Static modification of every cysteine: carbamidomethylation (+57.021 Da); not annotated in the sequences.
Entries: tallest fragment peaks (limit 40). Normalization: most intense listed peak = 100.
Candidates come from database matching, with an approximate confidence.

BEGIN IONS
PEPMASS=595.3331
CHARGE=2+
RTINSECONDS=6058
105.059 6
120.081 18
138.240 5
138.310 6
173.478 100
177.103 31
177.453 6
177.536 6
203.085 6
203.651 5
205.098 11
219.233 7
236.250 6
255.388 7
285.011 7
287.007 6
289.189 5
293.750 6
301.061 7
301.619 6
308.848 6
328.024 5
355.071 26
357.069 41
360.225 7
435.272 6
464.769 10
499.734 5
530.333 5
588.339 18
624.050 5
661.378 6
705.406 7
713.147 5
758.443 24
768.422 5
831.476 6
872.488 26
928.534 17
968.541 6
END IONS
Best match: GFINGILDAAAK - 0.99
Calculated mass: 1188.6503 Da | Intensity explained: 30% | Cleavages seen: 6 of 11 | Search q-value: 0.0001
Peak annotations:
m/z 177.103: a2
m/z 872.488: y9
m/z 758.443: y8
m/z 120.081: immonium F
m/z 588.339: y6
m/z 205.098: b2
m/z 360.225: y4
m/z 968.541: y10-NH3
m/z 289.189: y3
Likely also present: EMPGLMELIR, charge 2, m/z 594.81; its peaks: y4 530.333, y5 661.378, y7 831.476, y8 928.534

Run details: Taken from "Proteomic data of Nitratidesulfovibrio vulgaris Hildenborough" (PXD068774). Sampled organism(s): Nitratidesulfovibrio vulgaris str. Hildenborough. Conditions of this sample: strain: Hildenborough DSM 644; material: whole cell pellet; treatment: no sulfamethoxazole; dose: 0 µM; medium: hydrogen, acetate, sulfate; time: day 31, late stationary phase; extract: tryptic digest of crude extract. Enzymatic digestion was performed using trypsin. Measured on Orbitrap Fusion (HCD).